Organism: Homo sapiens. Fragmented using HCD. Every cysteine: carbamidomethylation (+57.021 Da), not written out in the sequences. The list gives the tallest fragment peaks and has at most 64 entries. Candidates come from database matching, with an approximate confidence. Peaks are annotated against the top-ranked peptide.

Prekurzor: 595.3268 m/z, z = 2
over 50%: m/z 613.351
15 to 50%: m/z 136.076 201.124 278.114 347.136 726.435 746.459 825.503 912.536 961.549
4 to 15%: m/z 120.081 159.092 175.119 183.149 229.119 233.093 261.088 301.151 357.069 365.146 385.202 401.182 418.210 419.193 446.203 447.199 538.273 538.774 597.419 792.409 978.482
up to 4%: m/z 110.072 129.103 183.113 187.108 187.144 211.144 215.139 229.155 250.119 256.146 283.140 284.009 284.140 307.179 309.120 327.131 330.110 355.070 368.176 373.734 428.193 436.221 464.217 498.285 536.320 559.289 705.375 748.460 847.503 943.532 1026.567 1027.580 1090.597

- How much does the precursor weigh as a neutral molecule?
  1188.639 Da, which is the difference m/z − 1.00728 multiplied by 2.

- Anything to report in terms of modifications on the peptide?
  No modification to report.

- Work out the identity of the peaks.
  y(2) +PL (229.155), y(5) +PMR (613.351), y(5)(2+) (307.179), y(6) +I (726.435), y(7) +V (825.503), y(8) +S (912.536), b(2) +YN (278.114), b(3) +S (365.146), b(4) +V (464.217), y(2)-H2O (211.144), y(4)-H2O (498.285), b(2)-NH3 (261.088), b(3)-H2O (347.136), b(4)-H2O (446.203), b(5)-H2O (559.289), a(2) (250.119), a(4) (436.221), internal-SV (187.108), internal-NSV-H2O (283.140), internal-NSV (301.151), internal-PMR (385.202), Y immonium (136.076)

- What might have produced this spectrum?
  YNSVIPMRPL
Est. probability: 99%
Also possible: nothing close

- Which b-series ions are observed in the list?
  b2, b3 and b4.